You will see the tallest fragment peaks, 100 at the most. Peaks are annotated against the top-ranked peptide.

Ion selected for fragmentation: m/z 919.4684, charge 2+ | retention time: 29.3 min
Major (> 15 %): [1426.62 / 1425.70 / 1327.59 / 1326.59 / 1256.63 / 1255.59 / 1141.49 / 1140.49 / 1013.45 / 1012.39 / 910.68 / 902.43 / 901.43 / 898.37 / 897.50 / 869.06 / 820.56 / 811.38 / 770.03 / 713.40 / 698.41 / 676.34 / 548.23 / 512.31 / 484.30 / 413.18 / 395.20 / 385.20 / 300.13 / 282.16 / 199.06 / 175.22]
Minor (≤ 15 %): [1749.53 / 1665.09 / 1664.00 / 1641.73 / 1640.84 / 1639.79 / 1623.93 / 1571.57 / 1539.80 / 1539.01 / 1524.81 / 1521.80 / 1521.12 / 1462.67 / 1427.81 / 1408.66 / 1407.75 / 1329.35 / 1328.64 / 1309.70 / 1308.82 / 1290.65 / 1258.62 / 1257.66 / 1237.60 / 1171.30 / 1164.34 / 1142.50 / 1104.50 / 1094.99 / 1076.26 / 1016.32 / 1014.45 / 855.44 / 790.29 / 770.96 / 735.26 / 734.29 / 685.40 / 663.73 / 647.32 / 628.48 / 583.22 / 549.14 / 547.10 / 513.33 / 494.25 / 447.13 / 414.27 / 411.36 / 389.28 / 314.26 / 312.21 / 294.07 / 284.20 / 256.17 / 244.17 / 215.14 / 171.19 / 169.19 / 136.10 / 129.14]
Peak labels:
| m/z | ion |
|---|---|
| 175.22 | y1+ +R |
| 447.13 | y4+ +ANS |
| 548.23 | y5+ +T |
| 647.32 | y6+ +V |
| 734.29 | y7+ +S |
| 897.50 | y8+ +Y |
| 1012.39 | y9+ +D |
| 1140.49 | y10+ +K |
| 1255.59 | y11+ +D |
| 628.48 | y11++ |
| 1326.59 | y12+ +A |
| 663.73 | y12++ |
| 1425.70 | y13+ +V |
| 713.40 | y13++ |
| 770.03 | y14++ +I |
| 1639.79 | y15+ +T |
| 820.56 | y15++ |
| 869.06 | y16++ +P |
| 199.06 | b2+ +TP |
| 300.13 | b3+ +T |
| 413.18 | b4+ +I |
| 512.31 | b5+ +V |
| 583.22 | b6+ +A |
| 698.41 | b7+ +D |
| 1104.50 | b10+ +KDY |
| 1290.65 | b12+ +SV |
| 1462.67 | b14+ +TA |
| 244.17 | y2-H2O+ |
| 1237.60 | y11-H2O+ |
| 1309.70 | y12-NH3+ |
| 1407.75 | y13-H2O+ |
| 1408.66 | y13-NH3+ |
| 1521.80 | y14-NH3+ |
| 811.38 | y15-H2O++ |
| 282.16 | b3-H2O+ |
| 395.20 | b4-H2O+ |
| 494.25 | b5-H2O+ |
| 171.19 | a2+ |
| 385.20 | a4+ |
| 484.30 | a5+ |
| 910.68 | parent-H2O++ |
| 136.10 | imm Y |
| 414.27 | b4+ iso1 |
| 549.14 | y5+ iso1 |
| 735.26 | y7+ iso1 |
| 898.37 | y8+ iso1 |
| 1013.45 | y9+ iso1 |
| 1141.49 | y10+ iso1 |
| 1256.63 | y11+ iso1 |
| 1327.59 | y12+ iso1 |
| 1426.62 | y13+ iso1 |
| 1640.84 | y15+ iso1 |
Peptide: TPTIVADKDYSVTANSR
Match confidence: 0.99
Modified residues: none | Error: +0.3 ppm | Bond coverage: 15 of 16 | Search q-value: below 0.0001 | Neutral mass: 1836.922 Da | Order not fixed by the main ion series: N15-S16

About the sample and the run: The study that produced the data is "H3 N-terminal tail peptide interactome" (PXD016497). The sample was obtained from Xenopus laevis. Sample conditions: material: egg extract; extract: biotinylated H3.3 N-terminal tail peptide pull-down, streptavidin beads. Digested with trypsin. Setup: Orbitrap Fusion, HCD. Expect fragment mass errors of up to 0.5 m/z.